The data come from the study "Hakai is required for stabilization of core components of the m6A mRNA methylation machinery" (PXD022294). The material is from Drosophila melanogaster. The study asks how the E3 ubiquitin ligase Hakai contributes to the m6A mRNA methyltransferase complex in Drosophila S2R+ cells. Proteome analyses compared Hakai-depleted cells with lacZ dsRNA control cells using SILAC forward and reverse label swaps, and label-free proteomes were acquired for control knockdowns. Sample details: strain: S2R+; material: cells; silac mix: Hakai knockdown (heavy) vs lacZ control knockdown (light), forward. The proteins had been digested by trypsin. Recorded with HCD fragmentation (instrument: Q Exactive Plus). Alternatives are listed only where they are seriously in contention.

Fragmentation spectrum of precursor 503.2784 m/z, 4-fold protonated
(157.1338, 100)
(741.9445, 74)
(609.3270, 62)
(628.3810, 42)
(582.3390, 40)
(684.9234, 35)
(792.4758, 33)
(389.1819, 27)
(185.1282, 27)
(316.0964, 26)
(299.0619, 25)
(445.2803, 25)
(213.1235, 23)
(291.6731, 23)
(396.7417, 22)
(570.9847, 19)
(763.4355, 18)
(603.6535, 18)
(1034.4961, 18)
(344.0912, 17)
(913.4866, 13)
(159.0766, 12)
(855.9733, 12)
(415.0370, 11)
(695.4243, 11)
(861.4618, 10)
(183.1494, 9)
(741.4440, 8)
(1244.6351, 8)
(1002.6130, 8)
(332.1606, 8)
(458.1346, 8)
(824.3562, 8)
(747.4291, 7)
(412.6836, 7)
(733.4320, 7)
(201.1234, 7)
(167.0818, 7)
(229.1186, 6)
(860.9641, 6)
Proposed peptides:
* AIDC(+125.05)NLSR(+10.01)PLPIHFLR(+10.01): almost certain
Modifications: N-ethylmaleimide on C4, a heavy SILAC label on R8 and a heavy SILAC label on R16; Chemical formula: C78[13C]12H144N18[15N]8O23S; Calculated monoisotopic mass: 2009.0784 Da; Explained intensity: 74%; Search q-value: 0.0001; Residues whose order the peaks leave open: A1-I2, S7-R8, P9-L10, F14-L15
Annotated peaks: 157.1338 a2, 185.1282 b2, 201.1234 internal-LS, 229.1186 internal-ID, 291.6731 y4^2, 316.0964 internal-DC(+125.05)-CO, 344.0912 internal-DC(+125.05), 396.7417 y6^2, 445.2803 y3, 458.1346 internal-DC(+125.05)N, 570.9847 y13^3, 582.3390 y4, 609.3270 b15^3, 628.3810 y10^2, 684.9234 y11^2, 695.4243 y5, 733.4320 y12-NH3^2, 741.9445 y12^2, 792.4758 y6, 824.3562 b7-H2O, 855.9733 y13^2, 913.4866 b15^2, 1002.6130 y8